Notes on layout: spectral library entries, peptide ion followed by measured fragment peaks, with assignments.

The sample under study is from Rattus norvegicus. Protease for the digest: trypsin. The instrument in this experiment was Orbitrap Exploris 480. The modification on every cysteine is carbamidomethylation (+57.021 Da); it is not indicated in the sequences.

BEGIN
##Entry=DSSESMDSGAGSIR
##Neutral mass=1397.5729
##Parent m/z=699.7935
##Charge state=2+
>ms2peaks
129.10=0.34;
136.08=0.24;
157.13=0.14;
175.07=0.17 (a2+);
175.12=0.28 (y1+);
178.05=0.13;
185.13=0.11;
187.07=0.15;
189.09=0.11;
203.07=0.13 (b2+);
212.10=0.15;
217.08=0.19;
226.33=0.27;
237.13=0.13;
242.15=0.15;
272.09=0.28 (b3-H2O+);
283.14=0.13;
304.11=0.11 (internal SSE);
363.17=0.21;
406.21=0.11;
432.26=0.13 (y4+);
468.28=0.13;
479.21=0.14;
543.73=0.21;
560.32=0.26 (y6+);
588.34=0.28;
608.28=0.19;
647.35=0.49 (y7+);
762.37=0.64 (y8+);
771.34=0.22;
828.36=0.22;
893.41=0.43 (y9+);
930.49=1.00;
957.41=0.38;
980.45=0.82 (y10+);
1044.40=0.15;
1086.45=0.33;
1109.49=0.14 (y11+);
1157.49=0.51;
1162.62=0.23
END
ID confidence: 99%